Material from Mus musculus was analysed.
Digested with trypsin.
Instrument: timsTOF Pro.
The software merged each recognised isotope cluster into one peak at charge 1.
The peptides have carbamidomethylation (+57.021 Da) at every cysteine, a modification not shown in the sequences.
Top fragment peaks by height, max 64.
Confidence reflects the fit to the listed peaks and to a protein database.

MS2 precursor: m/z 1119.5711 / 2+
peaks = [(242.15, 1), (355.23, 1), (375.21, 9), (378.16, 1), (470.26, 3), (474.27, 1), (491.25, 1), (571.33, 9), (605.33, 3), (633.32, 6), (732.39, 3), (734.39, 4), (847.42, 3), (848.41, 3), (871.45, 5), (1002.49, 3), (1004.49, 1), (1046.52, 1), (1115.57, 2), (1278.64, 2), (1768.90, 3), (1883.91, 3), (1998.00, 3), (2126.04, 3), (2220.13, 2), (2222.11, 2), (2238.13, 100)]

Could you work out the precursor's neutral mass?
Using (m/z − 1.00728) × 2, the mass is 2237.128 Da.

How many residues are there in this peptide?
The peptide is 18 residues long.

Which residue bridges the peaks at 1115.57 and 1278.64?
The match is tyrosine (Y): gap 163.07, residue mass 163.06.

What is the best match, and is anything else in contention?
LQLDYVDLYIMHYPVPMK (99%)

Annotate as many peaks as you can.
242.15 = b2+, 355.23 = b3+, 375.21 = y3+, 378.16 = internal-DYV, 470.26 = b4+, 474.27 = y4+, 491.25 = internal-LDYV, 571.33 = y5+, 605.33 = a5+, 633.32 = b5+, 732.39 = b6+, 734.39 = y6+, 847.42 = b7+, 871.45 = y7+, 1002.49 = y8+, 1046.52 = b17++, 1115.57 = y9+, 1278.64 = y10+, 1768.90 = y14+, 1883.91 = y15+, 2238.13 = precursor+

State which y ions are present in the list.
y3, y4, y5, y6, y7, y8, y9, y10, y14 and y15.